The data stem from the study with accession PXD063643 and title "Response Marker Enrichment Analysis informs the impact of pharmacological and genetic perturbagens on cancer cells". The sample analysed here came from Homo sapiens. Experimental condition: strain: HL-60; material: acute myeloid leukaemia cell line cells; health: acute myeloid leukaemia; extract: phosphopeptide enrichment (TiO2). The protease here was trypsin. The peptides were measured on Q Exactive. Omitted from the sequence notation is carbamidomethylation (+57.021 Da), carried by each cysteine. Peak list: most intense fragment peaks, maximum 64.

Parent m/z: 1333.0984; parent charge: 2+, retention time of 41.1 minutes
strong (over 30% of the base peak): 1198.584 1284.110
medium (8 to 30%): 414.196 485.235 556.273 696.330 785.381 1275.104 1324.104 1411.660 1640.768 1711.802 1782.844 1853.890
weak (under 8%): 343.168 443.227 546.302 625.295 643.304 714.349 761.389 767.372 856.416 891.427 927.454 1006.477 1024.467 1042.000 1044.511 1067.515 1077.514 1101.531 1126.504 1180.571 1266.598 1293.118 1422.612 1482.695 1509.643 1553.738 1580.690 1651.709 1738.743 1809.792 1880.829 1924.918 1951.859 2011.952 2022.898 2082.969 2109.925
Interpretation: [Acetyl]-AASAAAASAAAASAASGS[Phospho]PGPGEGSAGGEKR
Confidence: 98%
Molecular formula: C103H170N35O46P | Intensity explained: 93% | Bonds covered: 18 of 30 | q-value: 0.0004 | From protein: Transcription intermediary factor 1-beta (TRIM28, Q13263) | Position in protein: 2-32 | Species: Homo sapiens | Neutral mass: 2664.182 Da
Marked peaks:
b4: 343.168
b5: 414.196
b6: 485.235
y5: 546.302
b7: 556.273
b8-H2O: 625.295
b8: 643.304
b9-H2O: 696.330
b9: 714.349
y8: 761.389
b10-H2O: 767.372
b10: 785.381
b11: 856.416
b12: 927.454
y24-H3PO4++: 1006.477
y25-H3PO4++: 1042.000
y11: 1044.511
b14-H2O: 1067.515
y26-H3PO4++: 1077.514
y12: 1101.531
y26++: 1126.504
y13-H2O: 1180.571
y13: 1198.584
parent-H3PO4++: 1284.110
parent-H2O++: 1324.104
y16-H3PO4: 1411.660
y15: 1422.612
y17-H3PO4: 1482.695
y16: 1509.643
y18-H3PO4: 1553.738
y17: 1580.690
y19-H3PO4: 1640.768
y18: 1651.709
y20-H3PO4: 1711.802
y19: 1738.743
y21-H3PO4: 1782.844
y20: 1809.792
y22-H3PO4: 1853.890
y21: 1880.829
y23-H3PO4: 1924.918
y22: 1951.859
y24-H3PO4: 2011.952
y23: 2022.898
y25-H3PO4: 2082.969
y24: 2109.925